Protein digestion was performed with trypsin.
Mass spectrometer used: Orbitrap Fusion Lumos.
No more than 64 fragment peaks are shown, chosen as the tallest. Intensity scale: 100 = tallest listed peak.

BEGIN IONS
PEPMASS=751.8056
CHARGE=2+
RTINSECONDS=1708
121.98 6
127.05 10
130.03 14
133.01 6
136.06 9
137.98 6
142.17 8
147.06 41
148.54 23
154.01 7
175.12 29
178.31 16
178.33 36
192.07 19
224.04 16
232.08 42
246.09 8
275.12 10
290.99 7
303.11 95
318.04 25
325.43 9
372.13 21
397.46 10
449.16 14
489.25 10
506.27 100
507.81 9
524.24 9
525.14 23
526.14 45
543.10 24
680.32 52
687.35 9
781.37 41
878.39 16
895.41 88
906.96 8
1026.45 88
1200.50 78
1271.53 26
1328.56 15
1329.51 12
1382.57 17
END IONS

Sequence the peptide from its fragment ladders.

Converting the precursor at m/z 751.8056 (2+) to neutral mass gives 1501.597 Da.

The y-ion series, read from the C-terminus, with a start of 19.018 (water plus a proton):
y1 175.12: +156.10 = R
y 506.27: +331.15 = a gap that this step does not resolve
y 680.32: +174.05 = C(+71.04)
y 781.37: +101.05 = T
y 895.41: +114.04 = N
y 1026.45: +131.04 = M
y 1200.50: +174.05 = C(+71.04)
y 1271.53: +71.03 = A
y 1328.56: +57.03 = G
What is left from the last y ion to MH+: 174.04 = C(+71.04)

b ladder (N-terminus first), start = proton (1.007):
b2 232.08: +231.07 = maybe C(+71.04) + G; order not shown
b3 303.11: +71.03 = A

Partial sequence: C[+71.0371]GAC[+71.0371]MNTC[+71.0371][gap 331.15]R.

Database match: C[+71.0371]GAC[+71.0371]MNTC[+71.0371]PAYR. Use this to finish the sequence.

PAY accounts for the 331.15 gap (calc. 331.153).
The peptide's calculated mass is 1501.593 Da.

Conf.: 99%
Fragment assignments:
  175.12 y1
  506.27 y4
  680.32 y5
  781.37 y6
  895.41 y7
  1026.45 y8
  1200.50 y9
  1271.53 y10
  1328.56 y11
  232.08 b2
  303.11 b3
  489.25 y4-NH3
  878.39 y7-NH3
  147.06 a1
  275.12 a3